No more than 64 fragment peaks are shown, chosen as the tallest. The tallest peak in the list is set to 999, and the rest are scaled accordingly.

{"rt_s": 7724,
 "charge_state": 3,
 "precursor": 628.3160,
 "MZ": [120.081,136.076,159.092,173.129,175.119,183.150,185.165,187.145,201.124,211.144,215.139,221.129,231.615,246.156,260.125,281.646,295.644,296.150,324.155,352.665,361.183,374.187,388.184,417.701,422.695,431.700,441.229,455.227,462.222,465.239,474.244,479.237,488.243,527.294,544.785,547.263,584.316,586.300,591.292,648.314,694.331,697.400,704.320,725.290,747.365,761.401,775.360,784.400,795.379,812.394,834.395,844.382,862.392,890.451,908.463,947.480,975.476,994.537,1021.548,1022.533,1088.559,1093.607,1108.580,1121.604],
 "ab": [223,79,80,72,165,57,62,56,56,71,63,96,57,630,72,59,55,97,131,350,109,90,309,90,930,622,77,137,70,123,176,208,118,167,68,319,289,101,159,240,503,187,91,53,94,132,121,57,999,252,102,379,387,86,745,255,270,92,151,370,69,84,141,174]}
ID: (pyro)-QRGHGAGGASILTFWDAR
Conf.: near certain, 99%
Formula: C83H123N27O24
Calculated mass: 1881.9234 Da
Precursor mass error: +1.5 ppm
Explained intensity: 73%
Cleavages seen: 14 of 17
Neutral mass: 1881.926 Da
Residues whose order the peaks leave open: Q1-H4
Marked peaks: 795.379 -> y6, 422.695 -> b10-H2O²⁺, 908.463 -> y7, 246.156 -> y2, 431.700 -> b10²⁺, 694.331 -> y5, 862.392 -> b10, 844.382 -> b10-H2O, 352.665 -> b8²⁺, 547.263 -> y4, 388.184 -> b9²⁺, 975.476 -> b11, 947.480 -> a11, 120.081 -> imm. F, 479.237 -> b11-H2O²⁺, 175.119 -> y1, 1021.548 -> y8, 1108.580 -> y9, 324.155 -> b7²⁺, 775.360 -> b9, 488.243 -> b11²⁺, 361.183 -> y3, 834.395 -> a10, 586.300 -> b13-H2O²⁺, 747.365 -> a9, 704.320 -> b8, 890.451 -> y7-H2O, 159.092 -> imm. W, 260.125 -> b5²⁺, 173.129 -> int. SI-CO, 462.222 -> b4, 1088.559 -> b12, 544.785 -> b12²⁺, 215.139 -> int. LT, 231.615 -> b4²⁺, 187.145 -> int. LT-CO, 201.124 -> int. SI, 295.644 -> b6²⁺

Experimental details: Sampled organism(s): Homo sapiens. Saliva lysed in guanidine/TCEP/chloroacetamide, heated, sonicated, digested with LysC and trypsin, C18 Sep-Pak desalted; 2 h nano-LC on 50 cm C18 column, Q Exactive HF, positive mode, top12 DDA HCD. Conditions of this sample: material: stimulated saliva; extract: LysC and trypsin digest; method: nano-LC C18 reversed phase, Q Exactive HF, top12 DDA HCD. Fragmentation technique: HCD.